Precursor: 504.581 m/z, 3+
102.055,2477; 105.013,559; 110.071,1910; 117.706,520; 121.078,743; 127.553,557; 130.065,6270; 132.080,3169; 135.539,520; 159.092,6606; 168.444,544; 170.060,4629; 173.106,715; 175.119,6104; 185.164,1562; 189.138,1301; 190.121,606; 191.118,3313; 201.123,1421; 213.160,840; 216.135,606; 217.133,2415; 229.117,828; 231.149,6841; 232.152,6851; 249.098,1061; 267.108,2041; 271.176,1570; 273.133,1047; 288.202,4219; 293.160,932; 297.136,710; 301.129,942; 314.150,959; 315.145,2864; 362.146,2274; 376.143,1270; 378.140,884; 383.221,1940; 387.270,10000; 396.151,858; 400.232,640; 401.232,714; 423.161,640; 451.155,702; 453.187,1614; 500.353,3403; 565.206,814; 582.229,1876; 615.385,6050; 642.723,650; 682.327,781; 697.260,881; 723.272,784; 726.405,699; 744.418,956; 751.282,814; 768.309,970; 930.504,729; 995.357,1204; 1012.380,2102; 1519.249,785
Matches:
1) WEHEWEDIVIR [very high, 99%]
Theoretical neutral mass: 1510.7205 Da | Bond coverage: 8 of 10 | Stretches of unproven order: W1-H3
Assigned peaks:
175.12 → y1
288.20 → y2
387.27 → y3
500.35 → y4
615.39 → y5
744.42 → y6
930.50 → y7
453.19 → b3
582.23 → b4
768.31 → b5
1012.38 → b7
271.18 → y2-NH3
726.41 → y6-H2O
378.14 → int. EHE-H2O
396.15 → int. EHE
102.06 → imm E
110.07 → imm H
159.09 → imm W

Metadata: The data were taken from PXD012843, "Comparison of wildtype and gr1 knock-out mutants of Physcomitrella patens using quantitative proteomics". Organism of origin: Physcomitrium patens. Sample conditions: material: protonema; treatment: low light; mixed genotypes: wild type background (plastid roGFP2 sensor line) and gr1 knockout. Protease used: trypsin. Mass spectrometer: Q Exactive. Fragmentation method: HCD.